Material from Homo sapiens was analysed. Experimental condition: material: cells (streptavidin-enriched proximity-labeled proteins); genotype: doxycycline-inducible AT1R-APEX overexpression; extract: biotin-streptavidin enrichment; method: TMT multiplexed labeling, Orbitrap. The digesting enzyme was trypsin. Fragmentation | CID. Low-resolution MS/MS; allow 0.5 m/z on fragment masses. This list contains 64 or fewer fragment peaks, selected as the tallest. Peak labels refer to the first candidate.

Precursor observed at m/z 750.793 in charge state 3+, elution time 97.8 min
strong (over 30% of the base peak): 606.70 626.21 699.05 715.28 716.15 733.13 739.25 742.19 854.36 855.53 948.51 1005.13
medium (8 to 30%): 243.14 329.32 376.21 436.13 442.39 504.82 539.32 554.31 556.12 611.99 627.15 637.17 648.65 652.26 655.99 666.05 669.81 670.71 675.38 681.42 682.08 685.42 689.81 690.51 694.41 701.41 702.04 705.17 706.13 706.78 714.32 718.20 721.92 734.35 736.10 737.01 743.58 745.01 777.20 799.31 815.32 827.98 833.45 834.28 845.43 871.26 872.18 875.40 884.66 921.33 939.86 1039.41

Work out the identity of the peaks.
b7^2 = 606.70, b4 = 626.21, b4 isotope = 627.15, y10^2 = 699.05, b5 = 739.25, b10^2 = 777.20, b11^2 = 833.45, y7 = 845.43, b6 = 854.36, b13^2 = 948.51, b14^2 = 1005.13, y9 = 1039.41

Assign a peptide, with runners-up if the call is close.
(+229.16)-VLALLDK(+229.16)PPFLTQLHS
Match confidence: 99%
Alternative assignments: none in contention

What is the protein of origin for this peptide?
Protein kinase C alpha type (PRKCA, P17252), residues 390 to 405.

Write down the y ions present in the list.
y7, y9 and y10.

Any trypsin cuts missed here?
None present.

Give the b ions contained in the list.
b4, b5, b6, b7, b10, b11, b13 and b14.